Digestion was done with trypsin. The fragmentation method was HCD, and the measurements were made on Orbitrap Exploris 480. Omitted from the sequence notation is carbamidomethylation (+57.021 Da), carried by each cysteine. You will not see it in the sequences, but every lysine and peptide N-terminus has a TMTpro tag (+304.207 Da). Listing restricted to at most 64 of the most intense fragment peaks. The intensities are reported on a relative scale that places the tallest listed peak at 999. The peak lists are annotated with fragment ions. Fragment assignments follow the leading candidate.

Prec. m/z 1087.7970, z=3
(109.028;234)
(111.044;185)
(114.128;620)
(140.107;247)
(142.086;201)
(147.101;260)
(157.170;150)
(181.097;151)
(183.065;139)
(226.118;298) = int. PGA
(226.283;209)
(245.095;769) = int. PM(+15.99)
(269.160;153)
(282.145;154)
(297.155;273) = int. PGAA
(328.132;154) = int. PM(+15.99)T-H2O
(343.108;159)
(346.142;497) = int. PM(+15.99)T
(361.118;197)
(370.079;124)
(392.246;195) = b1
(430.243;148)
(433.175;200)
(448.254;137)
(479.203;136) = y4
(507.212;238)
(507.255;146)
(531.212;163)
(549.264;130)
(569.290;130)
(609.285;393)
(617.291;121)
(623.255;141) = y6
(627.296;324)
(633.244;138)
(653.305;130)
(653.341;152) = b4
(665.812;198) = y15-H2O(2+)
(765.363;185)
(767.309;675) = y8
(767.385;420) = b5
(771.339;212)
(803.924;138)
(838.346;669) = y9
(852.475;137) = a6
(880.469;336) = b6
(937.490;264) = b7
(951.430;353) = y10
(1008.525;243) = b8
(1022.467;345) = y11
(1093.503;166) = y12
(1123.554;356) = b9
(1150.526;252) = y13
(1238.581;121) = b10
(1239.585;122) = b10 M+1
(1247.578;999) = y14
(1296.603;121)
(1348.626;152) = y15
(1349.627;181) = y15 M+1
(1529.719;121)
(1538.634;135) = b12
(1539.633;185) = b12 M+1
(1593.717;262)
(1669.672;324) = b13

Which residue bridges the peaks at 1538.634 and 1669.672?
The difference is 131.038, which corresponds to methionine (M), residue mass 131.040.

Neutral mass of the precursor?
(m/z − 1.00728) × 3 = 3260.369 Da.

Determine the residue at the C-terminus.
Arginine, i.e. R.

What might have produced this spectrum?
SSSSNLGADDGY(+79.97)MPM(+15.99)TPGAALAGSGSGSCR (strong, 85%); SSSSNLGADDGY(+79.97)M(+15.99)PMTPGAALAGSGSGSCR (very weak, 15%)